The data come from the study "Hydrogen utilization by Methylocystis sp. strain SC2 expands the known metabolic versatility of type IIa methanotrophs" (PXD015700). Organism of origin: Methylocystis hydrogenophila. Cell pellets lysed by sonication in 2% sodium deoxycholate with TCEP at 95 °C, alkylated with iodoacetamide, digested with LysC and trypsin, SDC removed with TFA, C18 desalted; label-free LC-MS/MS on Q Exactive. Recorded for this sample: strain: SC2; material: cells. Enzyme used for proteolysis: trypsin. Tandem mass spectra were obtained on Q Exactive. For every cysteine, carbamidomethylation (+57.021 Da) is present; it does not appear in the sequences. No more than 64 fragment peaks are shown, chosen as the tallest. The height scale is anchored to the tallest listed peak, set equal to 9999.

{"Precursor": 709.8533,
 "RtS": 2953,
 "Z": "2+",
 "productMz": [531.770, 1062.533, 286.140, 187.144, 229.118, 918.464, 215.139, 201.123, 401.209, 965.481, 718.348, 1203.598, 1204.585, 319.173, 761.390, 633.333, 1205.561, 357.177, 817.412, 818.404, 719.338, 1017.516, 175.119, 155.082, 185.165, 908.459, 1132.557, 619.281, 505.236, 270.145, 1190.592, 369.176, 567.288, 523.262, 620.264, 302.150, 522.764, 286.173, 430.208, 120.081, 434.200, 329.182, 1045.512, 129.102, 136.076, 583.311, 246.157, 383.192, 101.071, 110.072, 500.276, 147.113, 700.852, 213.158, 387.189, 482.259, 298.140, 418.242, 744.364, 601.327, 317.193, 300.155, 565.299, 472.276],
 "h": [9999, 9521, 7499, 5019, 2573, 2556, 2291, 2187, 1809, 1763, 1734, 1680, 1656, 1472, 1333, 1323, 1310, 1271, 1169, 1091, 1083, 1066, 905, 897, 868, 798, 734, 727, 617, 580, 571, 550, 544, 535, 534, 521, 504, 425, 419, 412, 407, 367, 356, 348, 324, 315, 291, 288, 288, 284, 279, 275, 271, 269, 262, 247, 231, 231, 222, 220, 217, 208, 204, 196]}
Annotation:
- 531.770: y10++
- 1062.533: y10
- 286.140: b3
- 229.118: b2
- 201.123: a2
- 965.481: y9
- 761.390: y7
- 633.333: y6
- 357.177: b4
- 175.119: y1
- 155.082: internal PG
- 908.459: y8
- 1190.592: y12
- 567.288: y11++
- 523.262: y10-NH3++
- 302.150: internal PGF
- 522.764: y10-H2O++
- 430.208: internal PGFQ
- 120.081: immonium F
- 434.200: internal GFQT
- 329.182: a4
- 1045.512: y10-NH3
- 246.157: y2
- 101.071: immonium Q
- 700.852: p-H2O++
- 418.242: y4
- 744.364: y7-NH3
- 317.193: y3
Match: DLGAPGFQTNTAAR [firm, 99%]
Modified residues: none | Formula: C60H95N19O21 | Theoretical neutral mass: 1417.6950 Da | Precursor error: -2.1 ppm | Explained intensity: 58% | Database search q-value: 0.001 | Precursor neutral mass: 1417.692 Da | Stretches of unproven order: D1-L2, T9-N10